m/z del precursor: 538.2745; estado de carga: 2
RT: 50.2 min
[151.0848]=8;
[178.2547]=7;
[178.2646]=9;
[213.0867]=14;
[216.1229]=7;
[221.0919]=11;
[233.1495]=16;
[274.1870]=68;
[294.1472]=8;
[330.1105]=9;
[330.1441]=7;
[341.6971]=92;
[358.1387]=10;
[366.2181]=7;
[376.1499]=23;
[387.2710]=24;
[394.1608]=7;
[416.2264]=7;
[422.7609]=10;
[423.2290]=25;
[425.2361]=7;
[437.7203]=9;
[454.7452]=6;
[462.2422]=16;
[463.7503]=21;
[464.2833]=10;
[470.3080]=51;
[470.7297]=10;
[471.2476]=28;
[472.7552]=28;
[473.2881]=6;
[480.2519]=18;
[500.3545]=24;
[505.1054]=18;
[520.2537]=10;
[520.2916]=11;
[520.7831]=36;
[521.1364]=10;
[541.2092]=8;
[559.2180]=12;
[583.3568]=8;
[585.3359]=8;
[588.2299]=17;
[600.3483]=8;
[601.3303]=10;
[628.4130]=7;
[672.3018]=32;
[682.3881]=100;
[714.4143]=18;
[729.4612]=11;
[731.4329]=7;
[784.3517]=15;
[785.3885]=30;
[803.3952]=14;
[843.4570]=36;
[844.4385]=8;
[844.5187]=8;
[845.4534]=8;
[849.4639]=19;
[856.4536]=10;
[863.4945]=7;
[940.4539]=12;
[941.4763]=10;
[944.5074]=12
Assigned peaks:
  274.1870 y2
  470.3080 y4
  585.3359 y5
  682.3881 y6
  341.6971 y6(2+)
  845.4534 y7
  423.2290 y7(2+)
  394.1608 b3
  213.0867 b2-H2O
  376.1499 b3-H2O
  588.2299 b5-H2O
  784.3517 b7-H2O
  940.4539 b8-H2O
  470.7297 b8-H2O(2+)
Best match: ETYPDPVRV (confidence 99%)
Molecular formula: C48H74N12O16 | Monoisotopic mass: 1074.5346 Da | Matched intensity: 40% | Cleavages seen: 5 of 8 | From protein: Alanine--tRNA ligase, cytoplasmic (AARS1, P49588) | Residues: 688-696 | Taxon: Homo sapiens | Observed mass: 1074.534 Da

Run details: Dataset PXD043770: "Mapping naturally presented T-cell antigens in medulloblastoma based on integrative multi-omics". In terms of species, the sample is from Homo sapiens. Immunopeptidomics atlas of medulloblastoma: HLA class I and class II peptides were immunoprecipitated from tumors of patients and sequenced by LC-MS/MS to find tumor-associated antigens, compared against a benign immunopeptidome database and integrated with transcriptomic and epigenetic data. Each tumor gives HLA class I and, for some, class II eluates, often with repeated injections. Protease: none. Instrument used: Orbitrap Fusion Lumos. Fragmentation used: CID.